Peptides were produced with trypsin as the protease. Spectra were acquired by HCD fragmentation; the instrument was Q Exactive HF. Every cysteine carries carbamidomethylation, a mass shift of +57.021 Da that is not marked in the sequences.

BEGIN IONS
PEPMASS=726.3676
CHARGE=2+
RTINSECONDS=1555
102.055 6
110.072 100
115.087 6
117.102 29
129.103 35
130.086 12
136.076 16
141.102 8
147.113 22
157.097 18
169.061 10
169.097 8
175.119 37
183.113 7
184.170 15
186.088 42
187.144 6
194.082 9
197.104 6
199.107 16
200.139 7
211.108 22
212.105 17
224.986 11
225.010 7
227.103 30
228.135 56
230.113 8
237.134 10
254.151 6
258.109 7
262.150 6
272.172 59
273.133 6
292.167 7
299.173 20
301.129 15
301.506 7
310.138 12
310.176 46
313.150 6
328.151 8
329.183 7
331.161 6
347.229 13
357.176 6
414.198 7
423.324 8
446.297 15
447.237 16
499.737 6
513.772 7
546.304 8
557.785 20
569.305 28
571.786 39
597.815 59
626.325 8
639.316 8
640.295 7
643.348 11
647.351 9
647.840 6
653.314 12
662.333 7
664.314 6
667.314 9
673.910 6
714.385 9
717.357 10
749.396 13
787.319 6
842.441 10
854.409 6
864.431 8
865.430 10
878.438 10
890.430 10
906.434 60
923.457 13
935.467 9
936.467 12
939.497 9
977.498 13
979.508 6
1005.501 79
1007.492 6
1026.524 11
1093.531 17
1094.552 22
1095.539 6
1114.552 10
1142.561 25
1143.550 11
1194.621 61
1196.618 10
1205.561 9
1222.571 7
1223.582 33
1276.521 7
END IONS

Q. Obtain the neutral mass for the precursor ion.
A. Result 1450.721 Da; calc: (m/z − 1.00728) × 2.

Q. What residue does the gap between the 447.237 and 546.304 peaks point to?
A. Measured gap 99.067 versus residue mass 99.068: a match to valine (V).

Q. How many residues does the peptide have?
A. 11 residues long.

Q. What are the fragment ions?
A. 147.113 y1 +K; 310.176 y2 +Y; 447.237 y3 +H; 546.304 y4 +V; 664.314 b5; 906.434 b7 +LE; 1005.501 b8 +V; 1142.561 b9 +H; 571.786 b9²⁺; 653.314 b10²⁺ +Y; 129.103 y1-H2O; 130.086 y1-NH3; 292.167 y2-H2O; 878.438 a7; 717.357 precursor-H2O²⁺; 102.055 imm E; 110.072 imm H; 136.076 imm Y

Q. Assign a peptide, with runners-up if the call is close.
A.
#1 YNRETLEVHYK - 98%